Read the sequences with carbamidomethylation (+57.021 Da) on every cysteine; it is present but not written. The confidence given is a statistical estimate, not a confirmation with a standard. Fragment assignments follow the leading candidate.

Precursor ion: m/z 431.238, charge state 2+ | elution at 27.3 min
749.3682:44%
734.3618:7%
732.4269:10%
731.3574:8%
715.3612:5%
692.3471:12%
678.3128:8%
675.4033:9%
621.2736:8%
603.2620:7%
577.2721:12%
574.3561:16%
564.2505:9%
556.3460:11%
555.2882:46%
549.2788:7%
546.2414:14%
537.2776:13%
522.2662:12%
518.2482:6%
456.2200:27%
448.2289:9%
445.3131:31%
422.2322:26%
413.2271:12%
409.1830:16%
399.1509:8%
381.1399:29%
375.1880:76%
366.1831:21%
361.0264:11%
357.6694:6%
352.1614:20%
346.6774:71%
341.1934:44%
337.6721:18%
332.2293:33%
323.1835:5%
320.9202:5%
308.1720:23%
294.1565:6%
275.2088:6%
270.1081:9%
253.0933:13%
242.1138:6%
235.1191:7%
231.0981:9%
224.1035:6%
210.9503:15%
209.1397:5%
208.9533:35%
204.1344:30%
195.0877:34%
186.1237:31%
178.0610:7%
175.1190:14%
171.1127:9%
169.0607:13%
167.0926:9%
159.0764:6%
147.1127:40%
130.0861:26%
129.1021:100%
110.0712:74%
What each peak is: 147.1127 = y1, 275.2088 = y2, 332.2293 = y3, 445.3131 = y4, 574.3561 = y5, 675.4033 = y6, 732.4269 = y7, 715.3612 = b7, 129.1021 = y1-H2O, 130.0861 = y1-NH3, 556.3460 = y5-H2O, 169.0607 = b2-H2O, 270.1081 = b3-H2O, 399.1509 = b4-H2O, 159.0764 = a2, 422.2322 = prec-H2O++
Best candidate: EGTELGKK
Probability correct: 0.99
Mods: none
Molecular formula: C36H64N10O14
Theoretical neutral mass: 860.4603 Da
Backbone bonds with an ion: 7 of 7
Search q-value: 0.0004
Observed mass: 860.461 Da
Stretches of unproven order: none

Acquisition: The peptides result from digestion with trypsin. Instrument: Orbitrap Exploris 480 (fragmentation by HCD).